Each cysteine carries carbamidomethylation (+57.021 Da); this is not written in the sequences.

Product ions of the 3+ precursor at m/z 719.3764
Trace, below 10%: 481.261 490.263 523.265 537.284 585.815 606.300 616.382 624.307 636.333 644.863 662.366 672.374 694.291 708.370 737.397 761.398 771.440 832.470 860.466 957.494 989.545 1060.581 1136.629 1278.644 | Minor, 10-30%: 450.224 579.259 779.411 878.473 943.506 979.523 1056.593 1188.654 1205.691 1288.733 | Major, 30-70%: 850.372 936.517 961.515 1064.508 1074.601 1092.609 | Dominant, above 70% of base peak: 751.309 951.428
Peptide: ELLSAGHAVTILTVGDESSEK (confidence 99%)
Share of listed intensity explained: 78%
Neutral mass: 2155.107 Da
What each peak is: 450.224 y4, 481.261 b10-H2O 2+, 490.263 b10 2+, 579.259 y5, 644.863 b13-H2O 2+, 694.291 y6, 708.370 b7, 751.309 y7, 761.398 b8-H2O, 779.411 b8, 850.372 y8, 860.466 b9-H2O, 878.473 b9, 951.428 y9, 957.494 y19 2+, 961.515 b10-H2O, 979.523 b10, 1064.508 y10, 1074.601 b11-H2O, 1092.609 b11, 1205.691 b12, 1278.644 y12, 1288.733 b13-H2O

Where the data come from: organism=Arabidopsis thaliana. Conditions of this sample: strain: Col-0; time: 2.5 weeks growth; medium: soil, 16 hour photoperiod. Proteolysis: trypsin. Mass spectrometer used: Q Exactive.